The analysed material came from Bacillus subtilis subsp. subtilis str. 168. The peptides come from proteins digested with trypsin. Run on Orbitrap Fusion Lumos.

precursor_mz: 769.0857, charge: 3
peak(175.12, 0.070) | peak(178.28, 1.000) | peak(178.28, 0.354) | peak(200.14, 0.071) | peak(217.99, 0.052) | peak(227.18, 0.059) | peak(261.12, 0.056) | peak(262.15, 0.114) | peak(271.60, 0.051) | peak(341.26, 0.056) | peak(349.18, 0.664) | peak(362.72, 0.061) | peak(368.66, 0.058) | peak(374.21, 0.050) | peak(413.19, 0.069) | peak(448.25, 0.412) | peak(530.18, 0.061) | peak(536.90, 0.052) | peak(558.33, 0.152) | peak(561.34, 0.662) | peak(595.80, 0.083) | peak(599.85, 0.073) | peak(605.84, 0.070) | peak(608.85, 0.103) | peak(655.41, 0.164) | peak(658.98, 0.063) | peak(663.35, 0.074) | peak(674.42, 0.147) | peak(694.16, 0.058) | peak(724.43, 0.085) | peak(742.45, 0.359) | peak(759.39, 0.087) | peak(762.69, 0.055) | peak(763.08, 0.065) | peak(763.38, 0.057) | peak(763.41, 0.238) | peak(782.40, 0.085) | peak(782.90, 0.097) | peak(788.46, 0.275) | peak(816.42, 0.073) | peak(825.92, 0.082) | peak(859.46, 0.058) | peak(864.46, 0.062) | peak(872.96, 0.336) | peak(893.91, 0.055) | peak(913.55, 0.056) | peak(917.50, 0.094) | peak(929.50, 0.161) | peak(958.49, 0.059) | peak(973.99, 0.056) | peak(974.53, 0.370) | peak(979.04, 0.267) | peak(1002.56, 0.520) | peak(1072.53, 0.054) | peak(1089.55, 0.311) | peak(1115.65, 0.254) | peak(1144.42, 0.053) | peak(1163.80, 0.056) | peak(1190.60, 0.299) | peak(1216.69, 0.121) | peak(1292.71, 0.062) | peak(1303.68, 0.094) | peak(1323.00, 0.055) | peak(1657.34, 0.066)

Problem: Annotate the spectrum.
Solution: y(1)+ = 175.12, y(2)+ = 262.15, y(3)+ = 349.18, y(4)+ = 448.25, y(5)+ = 561.34, y(6)+ = 674.42, y(7)+ = 788.46, y(8)+ = 917.50, y(9)+ = 974.53, y(10)+ = 1089.55, y(11)+ = 1190.60, y(11)++ = 595.80, y(12)+ = 1303.68, y(14)++ = 782.40, y(15)++ = 825.92, b(3)+ = 341.26, b(6)+ = 655.41, b(7)+ = 742.45, b(9)+ = 1002.56, b(10)+ = 1115.65, b(10)++ = 558.33, b(11)+ = 1216.69, b(11)++ = 608.85, b(14)++ = 759.39, b(15)++ = 816.42, b(16)++ = 872.96, b(17)++ = 929.50, b(18)++ = 979.04, y(10)-NH3+ = 1072.53, y(18)-H2O++ = 973.99, b(7)-H2O+ = 724.43, b(7)-H2O++ = 362.72, b(11)-H2O++ = 599.85, prec-H2O+++ = 763.08, prec-NH3+++ = 763.41, internal IL = 227.18, internal PY = 261.12, internal PYL = 374.21, y(14)++ isotope = 782.90

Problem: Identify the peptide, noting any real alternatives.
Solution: KLVSNISPYLTDGENILVSSR, 99%

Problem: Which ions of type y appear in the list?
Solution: y1, y2, y3, y4, y5, y6, y7, y8, y9, y10, y11, y12, y14 and y15.

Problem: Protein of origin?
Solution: DNA methyltransferase A (dnmA, O31504), residues 585 to 605.

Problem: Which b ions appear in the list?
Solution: b3, b6, b7, b9, b10, b11, b14, b15, b16, b17 and b18.

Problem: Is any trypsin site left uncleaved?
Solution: No cut occurred after K1, so the count is 1.